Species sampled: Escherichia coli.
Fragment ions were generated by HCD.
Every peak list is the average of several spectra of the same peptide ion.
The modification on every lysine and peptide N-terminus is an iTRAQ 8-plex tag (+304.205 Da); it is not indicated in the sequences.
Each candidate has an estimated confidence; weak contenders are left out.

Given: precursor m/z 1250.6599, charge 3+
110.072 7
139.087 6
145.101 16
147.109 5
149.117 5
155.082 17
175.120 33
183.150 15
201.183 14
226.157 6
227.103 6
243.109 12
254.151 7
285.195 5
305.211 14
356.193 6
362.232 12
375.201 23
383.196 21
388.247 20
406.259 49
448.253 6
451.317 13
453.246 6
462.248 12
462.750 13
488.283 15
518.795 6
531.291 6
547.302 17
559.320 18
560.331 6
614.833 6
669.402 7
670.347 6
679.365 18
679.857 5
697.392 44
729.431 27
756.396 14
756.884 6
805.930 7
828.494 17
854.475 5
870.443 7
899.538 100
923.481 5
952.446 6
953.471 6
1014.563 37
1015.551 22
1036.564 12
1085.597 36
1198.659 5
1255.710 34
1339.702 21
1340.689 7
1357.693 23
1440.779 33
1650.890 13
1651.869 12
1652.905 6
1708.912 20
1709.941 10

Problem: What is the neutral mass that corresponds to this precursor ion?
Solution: 3748.958 Da [(m/z − 1.00728) × 3].

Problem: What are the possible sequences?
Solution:
#1 TPGHPEIGYTPGVETTTGPLGQGLAN[Deamidated]AVGLAIAER, probability 99%

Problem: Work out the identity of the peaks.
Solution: 110.072 [immonium H], 155.082 [int. PG], 175.120 [y1], 227.103 [int. PE], 243.109 [int. GQG], 254.151 [int. PGV], 305.211 [cleaved tag], 356.193 [int. LGQG], 375.201 [y3], 383.196 [int. PGVE], 406.259 [b1], 453.246 [b6-H2O++], 462.248 [b6++], 462.750 [b6++ M+1], 488.283 [y4], 518.795 [b7++], 547.302 [b8++], 559.320 [y5], 560.331 [b3], 669.402 [a4], 670.347 [b10-H2O++], 679.365 [b10++], 679.857 [b10++ M+1], 697.392 [b4], 729.431 [y7], 756.396 [b12++], 805.930 [b13++], 828.494 [y8], 854.475 [y18++], 870.443 [b14++], 899.538 [y9], 923.481 [b6], 1014.563 [y10], 1015.551 [y10 M+1], 1036.564 [b7], 1085.597 [y11], 1198.659 [y12], 1255.710 [y13], 1339.702 [b10-H2O], 1340.689 [b10-H2O M+1], 1357.693 [b10], 1440.779 [y15], 1650.890 [y17], 1651.869 [y17 M+1]